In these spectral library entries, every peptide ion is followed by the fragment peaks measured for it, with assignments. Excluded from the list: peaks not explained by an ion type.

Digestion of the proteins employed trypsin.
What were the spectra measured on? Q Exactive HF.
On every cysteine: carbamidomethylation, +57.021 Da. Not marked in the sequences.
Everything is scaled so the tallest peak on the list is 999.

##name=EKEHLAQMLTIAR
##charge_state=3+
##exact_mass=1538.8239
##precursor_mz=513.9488
 Product m/z            I        label
     110.071          173        Imm-H
     158.092          134       y1-NH3
     175.119          538           y1
     229.129          111       y2-NH3
     240.134          125       b2-H2O
     246.155          136           y2
     359.239          243           y3
     460.286          999           y4
     506.234          107       b4-H2O
     573.371          559           y5
     619.318          119       b5-H2O
     704.411          422           y6
     818.415          156       b7-H2O
     832.465          131           y7
     836.424          104           b7
How sure: 99%

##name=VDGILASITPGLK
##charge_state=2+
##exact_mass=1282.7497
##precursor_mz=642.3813
 Product m/z            I        label
     129.102          402       y1-H2O
     130.086           78       y1-NH3
     147.112          213           y1
     187.107          132           a2
     215.102          203           b2
     260.197           62           y2
     268.165          140 PGL internal
     272.123          644           b3
     286.139          299 DGI internal
     357.214          295           a4
     385.205          150           b4
     399.223           70 DGIL internal
     414.271          999           y4
     515.314          209           y5
     628.395           48           y6
     715.431          337           y7
     786.470          522           y8
     899.554          559           y9
How sure: 99%

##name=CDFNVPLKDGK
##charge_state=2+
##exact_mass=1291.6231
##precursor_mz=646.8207
 Product m/z            I        label
     120.081          261        Imm-F
     129.102          492       y1-H2O
     130.086          113       y1-NH3
     133.043          261           a1
     147.113          208           y1
     204.134          322           y2
     211.144           43  PL internal
     262.118          128  FN internal
     276.065          651           b2
     311.172           44 NVP internal
     319.161          175           y3
     339.239          168 PLK internal
     395.138           58           a3
     423.132          250           b3
     447.255          152           y4
     454.265          151 PLKD internal
     520.155           55       b4-NH3
     537.178          208           b4
     619.216           61       b5-NH3
     636.240          115           b5
     639.378           64       y6-H2O
     657.392          999           y6
     756.457          142           y7
     870.506          112           y8
How sure: 99%

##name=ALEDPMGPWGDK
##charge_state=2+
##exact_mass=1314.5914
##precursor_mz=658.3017
 Product m/z            I        label
     102.055          148        Imm-E
     104.053           99        Imm-M
     129.102          213       y1-H2O
     147.113          161           y1
     157.133          999           a2
     159.092          142        Imm-W
     185.128          582           b2
     319.162           81           y3
     444.207          183         y8++
     602.284          102           y5
     790.340           98           y7
     887.406          641           y8
    1131.469          124          y10
How sure: 99%

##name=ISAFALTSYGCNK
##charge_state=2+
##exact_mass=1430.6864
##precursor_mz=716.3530
 Product m/z            I        label
     120.081          999        Imm-F
     129.102          939       y1-H2O
     130.086          508       y1-NH3
     136.076          572        Imm-Y
     147.113          444           y1
     173.128          286           a2
     183.112          627       b2-H2O
     201.123          512           b2
     254.149          574       b3-H2O
     306.145          321 SAF internal
     377.181          327 SAFA internal
     478.205          401           y4
     641.264          234           y5
     728.301          482           y6
     829.350          719           y7
     942.428          526           y8
    1013.471          549           y9
How sure: 99%